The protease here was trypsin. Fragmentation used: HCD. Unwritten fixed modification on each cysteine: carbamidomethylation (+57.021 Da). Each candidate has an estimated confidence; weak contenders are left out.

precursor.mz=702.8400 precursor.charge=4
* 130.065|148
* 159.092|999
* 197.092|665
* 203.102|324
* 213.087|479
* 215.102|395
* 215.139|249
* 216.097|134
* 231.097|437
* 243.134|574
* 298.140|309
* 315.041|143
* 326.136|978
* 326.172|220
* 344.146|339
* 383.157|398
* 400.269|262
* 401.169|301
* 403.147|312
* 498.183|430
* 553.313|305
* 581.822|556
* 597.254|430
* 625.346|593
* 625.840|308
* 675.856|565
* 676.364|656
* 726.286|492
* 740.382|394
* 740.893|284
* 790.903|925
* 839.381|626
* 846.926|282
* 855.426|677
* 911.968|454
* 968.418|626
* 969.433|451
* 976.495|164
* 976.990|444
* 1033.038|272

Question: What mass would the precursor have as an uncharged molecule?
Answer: Neutral mass = 4 × (m/z − 1.00728) = 2807.331 Da.

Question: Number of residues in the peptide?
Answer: 25 amino acid residues.

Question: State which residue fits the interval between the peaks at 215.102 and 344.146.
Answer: The residue matching the gap of 129.044 is glutamate (E), residue mass 129.043.

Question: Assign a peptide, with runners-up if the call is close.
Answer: [Acetyl]-ATEGDVELELETETSGPERPPEKPR [confident, 99%]

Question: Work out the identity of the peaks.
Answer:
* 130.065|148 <?>
* 159.092|999 <?>
* 197.092|665 <b2-H2O>
* 203.102|324 <int. TE-CO>
* 213.087|479 <int. TE-H2O>
* 215.102|395 <b2>
* 215.139|249 <int. EL-CO>
* 216.097|134 <?>
* 231.097|437 <int. TE>
* 243.134|574 <int. EL>
* 298.140|309 <?>
* 315.041|143 <?>
* 326.136|978 <b3-H2O>
* 326.172|220 <?>
* 344.146|339 <b3>
* 383.157|398 <b4-H2O>
* 400.269|262 <y3>
* 401.169|301 <b4>
* 403.147|312 <int. TEGD>
* 498.183|430 <b5-H2O>
* 553.313|305 <y9 2+>
* 581.822|556 <y10 2+>
* 597.254|430 <b6-H2O>
* 625.346|593 <y11 2+>
* 625.840|308 <?>
* 675.856|565 <y12 2+>
* 676.364|656 <y12 2+ isotope>
* 726.286|492 <b7-H2O>
* 740.382|394 <y13 2+>
* 740.893|284 <?>
* 790.903|925 <y14 2+>
* 839.381|626 <b8-H2O>
* 846.926|282 <y15-NH3 2+>
* 855.426|677 <y15 2+>
* 911.968|454 <y16 2+>
* 968.418|626 <b9-H2O>
* 969.433|451 <?>
* 976.495|164 <y17 2+>
* 976.990|444 <?>
* 1033.038|272 <y18 2+>

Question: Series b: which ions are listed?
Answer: b2, b3 and b4.